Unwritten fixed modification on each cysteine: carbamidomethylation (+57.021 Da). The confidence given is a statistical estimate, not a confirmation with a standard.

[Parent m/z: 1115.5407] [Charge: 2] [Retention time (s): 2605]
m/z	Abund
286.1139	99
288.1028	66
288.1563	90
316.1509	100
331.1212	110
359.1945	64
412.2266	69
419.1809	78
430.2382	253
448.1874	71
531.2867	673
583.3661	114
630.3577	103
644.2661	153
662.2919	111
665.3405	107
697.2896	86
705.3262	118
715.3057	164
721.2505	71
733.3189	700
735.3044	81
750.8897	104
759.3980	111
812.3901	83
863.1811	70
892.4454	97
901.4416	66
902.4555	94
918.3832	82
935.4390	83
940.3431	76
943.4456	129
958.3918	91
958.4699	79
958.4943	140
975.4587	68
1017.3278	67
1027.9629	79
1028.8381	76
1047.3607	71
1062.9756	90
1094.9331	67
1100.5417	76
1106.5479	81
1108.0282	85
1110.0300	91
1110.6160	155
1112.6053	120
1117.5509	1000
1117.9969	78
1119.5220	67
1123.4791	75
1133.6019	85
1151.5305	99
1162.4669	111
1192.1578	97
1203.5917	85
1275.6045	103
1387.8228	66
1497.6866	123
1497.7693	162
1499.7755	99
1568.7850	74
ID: DSLMSQAPISNQQAEVTPTGR
P(correct): 0.99
Calculated monoisotopic mass: 2229.0696 Da
Precursor error: -1.2 ppm
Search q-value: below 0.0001
Species: Homo sapiens
Fragment assignments:
430.2382  y4
531.2867  y5
630.3577  y6
759.3980  y7
958.4943  y9
1497.7693  y14
1568.7850  y15
892.4454  y17++
316.1509  b3
662.2919  b6
733.3189  b7
943.4456  b9
412.2266  y4-H2O
644.2661  b6-H2O
715.3057  b7-H2O
288.1563  a3
705.3262  a7
1106.5479  parent-H2O++

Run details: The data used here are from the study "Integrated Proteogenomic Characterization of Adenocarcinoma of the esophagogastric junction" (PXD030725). Sample source (organism): Homo sapiens. Sample details: material: esophagogastric junction tissue. Protein digestion was performed with trypsin. Instrument = autoflex.